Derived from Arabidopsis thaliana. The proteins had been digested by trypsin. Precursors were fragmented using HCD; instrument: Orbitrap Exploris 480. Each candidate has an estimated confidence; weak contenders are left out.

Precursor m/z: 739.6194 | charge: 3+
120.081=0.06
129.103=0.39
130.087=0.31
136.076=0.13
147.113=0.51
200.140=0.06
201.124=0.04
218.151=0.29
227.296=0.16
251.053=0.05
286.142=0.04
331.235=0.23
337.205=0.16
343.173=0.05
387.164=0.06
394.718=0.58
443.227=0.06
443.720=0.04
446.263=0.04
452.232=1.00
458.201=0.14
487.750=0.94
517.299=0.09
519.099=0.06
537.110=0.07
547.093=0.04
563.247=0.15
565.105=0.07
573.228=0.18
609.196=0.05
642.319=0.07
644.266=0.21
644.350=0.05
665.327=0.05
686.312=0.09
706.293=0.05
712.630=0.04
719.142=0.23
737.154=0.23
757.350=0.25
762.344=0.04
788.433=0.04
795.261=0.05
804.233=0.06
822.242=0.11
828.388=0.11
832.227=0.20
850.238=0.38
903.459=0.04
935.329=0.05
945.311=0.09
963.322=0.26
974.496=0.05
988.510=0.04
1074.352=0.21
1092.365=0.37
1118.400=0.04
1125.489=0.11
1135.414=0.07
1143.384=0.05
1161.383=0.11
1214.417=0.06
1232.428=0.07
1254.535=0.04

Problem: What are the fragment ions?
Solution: y1 +K 147.113, y2 +A 218.151, y3 +L 331.235, y4 +D 446.263, y5 +A 517.299, y6 2+ +R 337.205, y7 +D 788.433, y7 2+ 394.718, y8 +D 903.459, y8 2+ 452.232, y9 +A 974.496, y9 2+ 487.750, y10 +C[Trioxidation] 1125.489, y10 2+ 563.247, y11 +E 1254.535, b4 565.105, b6 +GD 737.154, b7 +L 850.238, b8 +L 963.322, b9 +E 1092.365, y1-H2O 129.103, y1-NH3 130.087, y2-H2O 200.140, y2-NH3 201.124, y8-H2O 2+ 443.227, y8-NH3 2+ 443.720, b4-H2O 547.093, b6-H2O 719.142, b7-H2O 832.227, b8-H2O 945.311, b9-H2O 1074.352, a2 251.053, a4 537.110, a7 822.242, a8 935.329, internal GDL 286.142, internal DRA 343.173, internal DDR 387.164, internal ADDR 458.201

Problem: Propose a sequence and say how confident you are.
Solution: EC[Methylthio]C[Methylthio]HGDLLEC[Trioxidation]ADDRADLAK
P(correct): 0.90

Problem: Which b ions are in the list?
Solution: b4, b6, b7, b8 and b9.

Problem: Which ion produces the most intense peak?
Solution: That peak, m/z 452.232, is y8 2+: the last 8 residues (DDRADLAK), charge 2+.

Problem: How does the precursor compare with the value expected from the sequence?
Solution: The calculated m/z comes out at 739.6177, for an error of +2.3 ppm.